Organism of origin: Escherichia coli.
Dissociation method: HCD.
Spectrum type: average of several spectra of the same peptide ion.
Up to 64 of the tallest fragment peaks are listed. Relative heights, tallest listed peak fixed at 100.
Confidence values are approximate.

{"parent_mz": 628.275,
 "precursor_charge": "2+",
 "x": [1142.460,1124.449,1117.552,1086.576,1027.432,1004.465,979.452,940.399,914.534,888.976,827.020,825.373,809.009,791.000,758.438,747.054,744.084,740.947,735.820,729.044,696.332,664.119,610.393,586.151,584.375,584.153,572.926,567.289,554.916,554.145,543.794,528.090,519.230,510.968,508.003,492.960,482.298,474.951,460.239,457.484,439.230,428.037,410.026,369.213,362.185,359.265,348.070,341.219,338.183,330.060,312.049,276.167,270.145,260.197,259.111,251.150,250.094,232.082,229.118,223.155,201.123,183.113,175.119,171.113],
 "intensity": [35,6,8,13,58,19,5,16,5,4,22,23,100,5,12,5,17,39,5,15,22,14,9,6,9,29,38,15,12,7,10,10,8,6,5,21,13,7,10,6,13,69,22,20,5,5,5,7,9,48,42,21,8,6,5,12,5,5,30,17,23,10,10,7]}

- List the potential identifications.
  LDSDEEQTYR (99%)

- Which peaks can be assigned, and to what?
  175.12 (y1), 201.12 (a2), 229.12 (b2), 338.18 (y2), 439.23 (y3), 567.29 (y4), 696.33 (y5), 825.37 (y6), 940.40 (y7), 1027.43 (y8), 1124.45 (y9-H2O), 1142.46 (y9)

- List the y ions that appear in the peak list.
  y1, y2, y3, y4, y5, y6, y7, y8 and y9.